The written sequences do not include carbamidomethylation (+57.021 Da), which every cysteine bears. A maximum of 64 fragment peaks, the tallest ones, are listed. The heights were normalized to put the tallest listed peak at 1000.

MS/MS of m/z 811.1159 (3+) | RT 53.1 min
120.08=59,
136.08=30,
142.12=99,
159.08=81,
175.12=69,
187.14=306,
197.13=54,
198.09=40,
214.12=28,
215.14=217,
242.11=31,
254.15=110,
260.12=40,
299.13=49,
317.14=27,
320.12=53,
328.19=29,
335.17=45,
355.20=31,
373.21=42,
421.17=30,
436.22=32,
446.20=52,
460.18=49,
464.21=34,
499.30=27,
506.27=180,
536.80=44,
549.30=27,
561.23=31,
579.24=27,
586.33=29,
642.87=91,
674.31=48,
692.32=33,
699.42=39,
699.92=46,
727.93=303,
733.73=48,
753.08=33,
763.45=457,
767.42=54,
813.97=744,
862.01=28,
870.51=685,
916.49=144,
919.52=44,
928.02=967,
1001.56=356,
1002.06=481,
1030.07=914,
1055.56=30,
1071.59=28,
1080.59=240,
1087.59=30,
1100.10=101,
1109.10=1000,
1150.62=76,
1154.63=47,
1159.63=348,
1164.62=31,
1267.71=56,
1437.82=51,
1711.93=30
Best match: ITGTGFDLTAGIIVRPALESPFR - high, 99%
Mods: none
Formula: C111H179N29O32
Calculated mass: 2430.3271 Da
Precursor error: -0.5 ppm
Matched intensity: 91%
Cleavages seen: 17 of 22
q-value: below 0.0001
Neutral mass: 2430.326 Da
Peak assignments: [(175.12, "y1"), (506.27, "y4"), (916.49, "y8"), (536.80, "y9 2+"), (586.33, "y10 2+"), (642.87, "y11 2+"), (699.42, "y12 2+"), (727.93, "y13 2+"), (763.45, "y14 2+"), (813.97, "y15 2+"), (870.51, "y16 2+"), (928.02, "y17 2+"), (1001.56, "y18 2+"), (1030.07, "y19 2+"), (1080.59, "y20 2+"), (1109.10, "y21 2+"), (1159.63, "y22 2+"), (215.14, "b2"), (373.21, "b4"), (692.32, "b7"), (1055.56, "y9-NH3"), (1154.63, "y10-NH3"), (1267.71, "y11-NH3"), (1437.82, "y13-NH3"), (919.52, "y17-NH3 2+"), (1071.59, "y20-H2O 2+"), (1100.10, "y21-H2O 2+"), (1150.62, "y22-H2O 2+"), (197.13, "b2-H2O"), (254.15, "b3-H2O"), (355.20, "b4-H2O"), (674.31, "b7-H2O"), (187.14, "a2"), (159.08, "int. TG"), (242.11, "int. TGT-H2O"), (260.12, "int. TGT"), (317.14, "int. TGTG"), (320.12, "int. GFD"), (421.17, "int. TGFD"), (120.08, "immonium F"), (699.92, "y12 2+ isotope"), (1002.06, "y18 2+ isotope")]

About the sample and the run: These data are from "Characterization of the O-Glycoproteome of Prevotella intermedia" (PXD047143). The material is from Prevotella intermedia ATCC 25611 = DSM 20706. Sample details: strain: ATCC 25611. The protease here was trypsin. Instrument | Orbitrap Fusion Lumos.